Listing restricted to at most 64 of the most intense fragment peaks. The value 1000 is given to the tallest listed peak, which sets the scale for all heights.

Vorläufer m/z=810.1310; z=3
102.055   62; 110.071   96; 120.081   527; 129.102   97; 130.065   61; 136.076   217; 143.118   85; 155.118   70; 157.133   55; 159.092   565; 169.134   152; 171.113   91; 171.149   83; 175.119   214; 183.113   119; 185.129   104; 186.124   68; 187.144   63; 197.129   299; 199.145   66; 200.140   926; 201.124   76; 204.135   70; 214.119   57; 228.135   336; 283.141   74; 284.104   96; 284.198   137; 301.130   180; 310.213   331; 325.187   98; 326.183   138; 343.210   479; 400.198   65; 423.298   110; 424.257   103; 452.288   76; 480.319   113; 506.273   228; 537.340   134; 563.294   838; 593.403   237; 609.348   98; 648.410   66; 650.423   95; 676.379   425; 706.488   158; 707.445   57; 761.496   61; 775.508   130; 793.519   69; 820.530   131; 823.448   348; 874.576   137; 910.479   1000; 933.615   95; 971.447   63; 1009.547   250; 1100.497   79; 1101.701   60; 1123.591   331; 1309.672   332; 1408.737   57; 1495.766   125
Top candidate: NIPVLLGLLSVWNVSFLGYPAR (prob. 0.99)
Error: +1.4 ppm
Explained intensity: 84%
Bond coverage: 19 of 21
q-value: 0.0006
Neutral mass: 2427.371 Da
Annotated peaks: y1 (175.119); y3 (343.210); y4 (506.273); y5 (563.294); y6 (676.379); y7 (823.448); y8 (910.479); y9 (1009.547); y10 (1123.591); y11 (1309.672); y12 (1408.737); y13 (1495.766); b2 (228.135); b3 (325.187); b4 (424.257); b5 (537.340); b6 (650.423); b7 (707.445); b8 (820.530); b9 (933.615); y3-17 (326.183); b11-18 (1101.701); a2 (200.140); int. LG-28 (143.118); int. PV-28 (169.134); int. LG (171.113); int. LS-18 (183.113); int. NV-28 (186.124); int. PV (197.129); int. LS (201.124); int. NV (214.119); int. LLG (284.198); int. WN (301.130); int. IPV (310.213); int. VWN (400.198); int. IPVL (423.298); int. PVLLG (480.319); int. PVLLGL (593.403); imm. F (120.081); imm. Y (136.076); imm. W (159.092)

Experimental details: Sample details: organism: Phelipanche ramosa; material: seeds. The protease used was trypsin. Recorded with HCD fragmentation (instrument: Orbitrap Exploris 240).